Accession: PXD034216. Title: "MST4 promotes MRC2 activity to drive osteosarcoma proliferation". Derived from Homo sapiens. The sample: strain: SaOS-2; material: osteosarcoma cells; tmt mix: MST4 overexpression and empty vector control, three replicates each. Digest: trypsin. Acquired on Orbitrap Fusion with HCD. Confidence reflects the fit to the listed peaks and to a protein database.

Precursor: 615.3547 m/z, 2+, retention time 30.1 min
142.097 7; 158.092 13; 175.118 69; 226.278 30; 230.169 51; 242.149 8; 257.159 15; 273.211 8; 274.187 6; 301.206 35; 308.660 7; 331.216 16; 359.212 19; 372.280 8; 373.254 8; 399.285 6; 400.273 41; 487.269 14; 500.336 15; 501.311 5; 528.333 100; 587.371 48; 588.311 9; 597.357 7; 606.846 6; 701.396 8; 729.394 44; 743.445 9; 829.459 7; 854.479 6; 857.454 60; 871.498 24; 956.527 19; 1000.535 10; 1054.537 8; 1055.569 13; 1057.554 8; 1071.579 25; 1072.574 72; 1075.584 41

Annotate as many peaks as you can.
175.118: y1; 274.187: y2; 373.254: y3; 501.311: y4; 743.445: y6; 871.498: y7; 359.212: b1; 487.269: b2; 729.394: b4; 857.454: b5; 956.527: b6; 158.092: y1-17; 257.159: y2-17; 854.479: y7-17; 331.216: a1; 588.311: a3; 829.459: a5; 606.846: precursor-17^2; 230.169: intact tag

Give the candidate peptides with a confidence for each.
(+229.16)-EQELQVVR
Confidence in the match: very strong
Runners-up: none close

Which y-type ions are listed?
y1, y2, y3, y4, y6 and y7.